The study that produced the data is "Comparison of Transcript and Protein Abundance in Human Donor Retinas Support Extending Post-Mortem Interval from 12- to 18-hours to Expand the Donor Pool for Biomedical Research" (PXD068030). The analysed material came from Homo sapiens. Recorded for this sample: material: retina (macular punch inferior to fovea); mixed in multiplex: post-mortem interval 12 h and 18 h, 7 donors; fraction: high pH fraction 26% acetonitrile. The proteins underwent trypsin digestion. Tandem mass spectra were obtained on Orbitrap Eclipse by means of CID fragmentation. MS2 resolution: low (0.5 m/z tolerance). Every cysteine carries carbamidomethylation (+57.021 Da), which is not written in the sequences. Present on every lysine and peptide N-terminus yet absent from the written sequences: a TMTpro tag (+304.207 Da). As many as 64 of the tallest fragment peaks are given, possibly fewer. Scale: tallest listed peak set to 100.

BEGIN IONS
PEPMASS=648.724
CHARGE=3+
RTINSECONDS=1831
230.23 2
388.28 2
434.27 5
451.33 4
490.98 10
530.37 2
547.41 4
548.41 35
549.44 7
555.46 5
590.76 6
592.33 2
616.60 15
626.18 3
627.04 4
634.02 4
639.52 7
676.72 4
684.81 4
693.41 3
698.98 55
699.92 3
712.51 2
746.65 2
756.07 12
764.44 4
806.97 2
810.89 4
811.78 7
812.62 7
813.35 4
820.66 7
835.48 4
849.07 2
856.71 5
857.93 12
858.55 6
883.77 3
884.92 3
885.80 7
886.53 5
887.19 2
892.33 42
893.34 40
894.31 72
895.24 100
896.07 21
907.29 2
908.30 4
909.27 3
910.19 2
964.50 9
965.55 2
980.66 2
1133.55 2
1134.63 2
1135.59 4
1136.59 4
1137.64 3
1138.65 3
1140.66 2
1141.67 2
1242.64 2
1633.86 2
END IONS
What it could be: {"ESATAAEKPK": "confident"}
Mods: only the fixed ones
Elemental formula: C67[13C]21H149N15[15N]6O26
Monoisotopic mass: 1943.1509 Da
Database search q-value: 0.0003
Source protein: Isoform 3 of Hexokinase-1 (HK1, P19367-3)
Taxon: Homo sapiens
Measured neutral mass: 1943.150 Da
Assignments: 451.33 y1, 490.98 y3^2, 530.37 y2-H2O, 548.41 y2, 549.44 y2 iso1, 555.46 y4^2, 592.33 b3, 693.41 b4, 698.98 b8^2, 712.51 y8^2, 756.07 y9^2, 764.44 b5, 835.48 b6, 964.50 b7, 965.55 b7 iso1, 980.66 y3